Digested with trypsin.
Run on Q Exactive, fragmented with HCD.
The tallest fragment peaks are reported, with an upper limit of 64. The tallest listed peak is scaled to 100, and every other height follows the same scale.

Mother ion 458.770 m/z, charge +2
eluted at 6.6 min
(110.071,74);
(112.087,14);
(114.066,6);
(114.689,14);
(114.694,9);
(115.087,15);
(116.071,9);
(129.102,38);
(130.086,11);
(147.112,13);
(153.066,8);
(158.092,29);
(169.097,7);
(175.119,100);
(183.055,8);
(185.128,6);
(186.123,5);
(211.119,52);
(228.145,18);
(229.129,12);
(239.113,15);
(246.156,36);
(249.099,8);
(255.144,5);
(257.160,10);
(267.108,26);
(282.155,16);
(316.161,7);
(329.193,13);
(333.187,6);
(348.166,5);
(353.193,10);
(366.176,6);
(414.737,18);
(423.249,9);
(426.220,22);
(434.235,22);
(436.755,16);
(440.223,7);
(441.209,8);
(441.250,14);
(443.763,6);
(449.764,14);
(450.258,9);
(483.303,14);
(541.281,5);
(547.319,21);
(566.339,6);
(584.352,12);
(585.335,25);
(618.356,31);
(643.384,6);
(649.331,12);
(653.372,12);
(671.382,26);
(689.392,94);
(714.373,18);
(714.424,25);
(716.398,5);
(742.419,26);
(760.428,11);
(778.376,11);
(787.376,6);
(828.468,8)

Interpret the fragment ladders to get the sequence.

Precursor (2+) at m/z 458.770: neutral mass 915.525 Da.

y series, read from the C-terminus, beginning at water plus a proton (19.018):
y1 175.119: +156.101 = R
y2 246.156: +71.037 = A
y3 333.187: +87.031 = S
y4 434.235: +101.048 = T
y5 547.319: +113.084 = L/I
y6 618.356: +71.037 = A
y7 689.392: +71.036 = A
MH+ minus the last y ion: 227.14 = tentatively A + R, or L/I + N, or Q + V, order unknown

b series, N-terminal end first, starting from the mass of a proton (1.007):
b2 228.145: +227.138 = tentatively A + R, or L/I + N, or Q + V, order unknown
b ion 483.303: +255.158 = tentatively R + V, order unknown
b ion 584.352: +101.049 = T
b ion 671.382: +87.030 = S
b ion 742.419: +71.037 = A
Last b ion to MH+ minus water: 156.10 = R

These singly charged ions give only part of the sequence: (227.138 Da)AALTSAR. Leu and Ile weigh the same, so both are written L.

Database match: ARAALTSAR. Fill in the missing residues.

227.138 = AR (calculated 227.138)
Peptide mass: 915.525 Da (calculated).

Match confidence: very high
Peak annotations: 112.087 -> Imm-R-NH3; 158.092 -> y1-NH3; 175.119 -> y1; 185.128 -> int AL; 211.119 -> b2-NH3; 228.145 -> b2; 229.129 -> y2-NH3; 246.156 -> y2; 282.155 -> b3-NH3; 316.161 -> y3-NH3; 333.187 -> y3; 353.193 -> b4-NH3; 414.737 -> y8-NH3(2+); 423.249 -> y8(2+); 434.235 -> y4; 449.764 -> precursor-H2O(2+); 450.258 -> precursor-NH3(2+); 483.303 -> b5; 547.319 -> y5; 566.339 -> b6-H2O; 584.352 -> b6; 618.356 -> y6; 643.384 -> a7; 653.372 -> b7-H2O; 671.382 -> b7; 689.392 -> y7; 714.424 -> a8; 742.419 -> b8; 828.468 -> y8-NH3